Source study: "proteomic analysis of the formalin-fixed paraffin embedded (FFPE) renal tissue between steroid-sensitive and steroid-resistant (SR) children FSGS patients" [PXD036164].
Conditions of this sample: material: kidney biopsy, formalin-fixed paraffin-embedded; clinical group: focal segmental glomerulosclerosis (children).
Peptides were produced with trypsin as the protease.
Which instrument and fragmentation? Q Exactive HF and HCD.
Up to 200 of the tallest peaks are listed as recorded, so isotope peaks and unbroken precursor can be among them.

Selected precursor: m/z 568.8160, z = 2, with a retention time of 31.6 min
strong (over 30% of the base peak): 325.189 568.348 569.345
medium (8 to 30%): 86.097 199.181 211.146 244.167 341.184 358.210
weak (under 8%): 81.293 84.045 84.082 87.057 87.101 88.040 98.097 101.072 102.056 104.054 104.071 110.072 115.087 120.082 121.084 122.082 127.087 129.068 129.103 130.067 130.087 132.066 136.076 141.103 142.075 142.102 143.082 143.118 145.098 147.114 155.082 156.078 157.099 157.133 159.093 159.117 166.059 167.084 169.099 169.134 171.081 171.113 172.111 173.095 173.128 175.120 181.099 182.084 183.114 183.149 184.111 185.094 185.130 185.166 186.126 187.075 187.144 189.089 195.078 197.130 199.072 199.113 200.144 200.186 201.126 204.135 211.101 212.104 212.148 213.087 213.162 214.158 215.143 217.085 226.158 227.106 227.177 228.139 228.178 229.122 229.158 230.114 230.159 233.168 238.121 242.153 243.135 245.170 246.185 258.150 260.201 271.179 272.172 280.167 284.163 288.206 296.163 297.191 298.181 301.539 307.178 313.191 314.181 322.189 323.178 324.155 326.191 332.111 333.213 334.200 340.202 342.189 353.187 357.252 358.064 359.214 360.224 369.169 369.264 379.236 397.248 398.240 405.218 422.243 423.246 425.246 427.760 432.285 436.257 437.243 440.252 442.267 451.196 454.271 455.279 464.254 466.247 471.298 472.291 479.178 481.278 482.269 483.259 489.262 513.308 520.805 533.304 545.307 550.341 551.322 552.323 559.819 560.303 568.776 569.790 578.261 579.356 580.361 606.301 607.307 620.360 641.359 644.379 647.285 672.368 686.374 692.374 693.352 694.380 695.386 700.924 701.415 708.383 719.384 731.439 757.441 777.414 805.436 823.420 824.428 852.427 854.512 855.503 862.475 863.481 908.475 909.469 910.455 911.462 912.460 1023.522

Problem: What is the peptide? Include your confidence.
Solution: LLSEDFVSVK
Probability: 90%
Also possible: none

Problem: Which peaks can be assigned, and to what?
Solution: 84.045 [E-H2O immonium] | 84.082 [K-NH3 immonium] | 86.097 [L/I immonium] | 87.101 [L/I immonium iso1] | 88.040 [D immonium] | 102.056 [E immonium] | 120.082 [F immonium] | 121.084 [F immonium iso1] | 129.103 [y1-H2O] | 130.087 [y1-NH3] | 147.114 [y1] | 199.181 [a2] | 200.186 [a2 iso1] | 227.177 [b2] | 228.178 [b2 iso1] | 229.158 [y2-NH3] | 230.159 [y2-NH3 iso1] | 246.185 [y2] | 332.111 [internal SED] | 333.213 [y3] | 425.246 [b4-H2O] | 432.285 [y4] | 479.178 [internal SEDF] | 559.819 [parent-H2O++] | 560.303 [parent-NH3++] | 579.356 [y5] | 580.361 [y5 iso1] | 694.380 [y6] | 695.386 [y6 iso1] | 823.420 [y7] | 824.428 [y7 iso1] | 910.455 [y8] | 911.462 [y8 iso1] | 912.460 [y8 iso2] | 1023.522 [y9]

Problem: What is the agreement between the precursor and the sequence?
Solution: Calculation gives m/z 568.8135, hence an error of +4.4 ppm.